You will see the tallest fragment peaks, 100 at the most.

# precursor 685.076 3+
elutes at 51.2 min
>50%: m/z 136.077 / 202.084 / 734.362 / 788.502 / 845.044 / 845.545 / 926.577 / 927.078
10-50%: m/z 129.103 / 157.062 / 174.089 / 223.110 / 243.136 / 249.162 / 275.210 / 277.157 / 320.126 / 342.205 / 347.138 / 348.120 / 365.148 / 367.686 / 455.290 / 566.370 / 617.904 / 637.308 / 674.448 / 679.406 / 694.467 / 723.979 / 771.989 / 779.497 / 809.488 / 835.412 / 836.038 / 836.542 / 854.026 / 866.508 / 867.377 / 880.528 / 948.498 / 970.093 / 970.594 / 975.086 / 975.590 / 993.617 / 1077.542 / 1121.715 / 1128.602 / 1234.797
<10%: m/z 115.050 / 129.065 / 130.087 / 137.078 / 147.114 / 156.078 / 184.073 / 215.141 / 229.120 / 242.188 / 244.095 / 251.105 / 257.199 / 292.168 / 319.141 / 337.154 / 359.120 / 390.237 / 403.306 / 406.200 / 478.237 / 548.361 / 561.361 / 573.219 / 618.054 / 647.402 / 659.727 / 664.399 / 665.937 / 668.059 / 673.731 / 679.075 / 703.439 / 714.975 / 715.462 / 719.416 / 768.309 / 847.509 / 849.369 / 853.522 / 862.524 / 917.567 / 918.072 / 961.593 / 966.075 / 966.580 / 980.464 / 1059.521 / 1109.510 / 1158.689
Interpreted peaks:
* 129.10 = y1-H2O
* 130.09 = y1-NH3
* 136.08 = imm(Y)
* 137.08 = imm(Y) M+1
* 147.11 = y1
* 174.09 = a2
* 184.07 = b2-H2O
* 202.08 = b2
* 215.14 = internal-LE-CO
* 223.11 = internal-SY-CO
* 229.12 = internal-EV
* 242.19 = internal-LK
* 243.14 = internal-LE
* 249.16 = internal-YL-CO
* 251.11 = internal-SY
* 257.20 = y2-H2O
* 275.21 = y2
* 277.16 = internal-YL
* 292.17 = internal-KY
* 337.15 = a3
* 342.21 = internal-LEV
* 347.14 = b3-H2O
* 348.12 = b3-NH3
* 365.15 = b3
* 403.31 = y3
* 406.20 = internal-YLE
* 455.29 = internal-LEVL
* 478.24 = b4
* 548.36 = y4-H2O
* 561.36 = y9++
* 566.37 = y4
* 617.90 = y10++
* 618.05 = y15+++
* 665.94 = y11-NH3++
* 674.45 = y11++
* 679.08 = prec-H2O+++
* 679.41 = prec-NH3+++
* 694.47 = y5
* 714.98 = y12-H2O++
* 715.46 = y12-NH3++
* 723.98 = y12++
* 779.50 = y13-H2O++
* 788.50 = y13++
* 809.49 = y6
* 836.04 = y14-H2O++
* 836.54 = y14-H2O++ M+1
* 845.04 = y14++
* 845.55 = y14++ M+1
* 862.52 = y7-H2O
* 880.53 = y7
* 917.57 = y15-H2O++
* 918.07 = y15-H2O++ M+1
* 926.58 = y15++
* 927.08 = y15++ M+1
* 970.09 = y16++
* 970.59 = y16++ M+1
* 993.62 = y8
* 1121.72 = y9
* 1234.80 = y10
Best candidate: NSYLEVLLKLADKYKKK [0.99]
PTMs: none
Calculated monoisotopic mass: 2052.1983 Da
Share of listed intensity explained: 72%
Bond coverage: 16 of 16
Protein match: Protein disulfide-isomerase A6 (PDIA6, Q15084)
Order taken from the database: none

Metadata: The sample was sourced from Homo sapiens. Proteolysis was carried out with trypsin. Fragmented using HCD.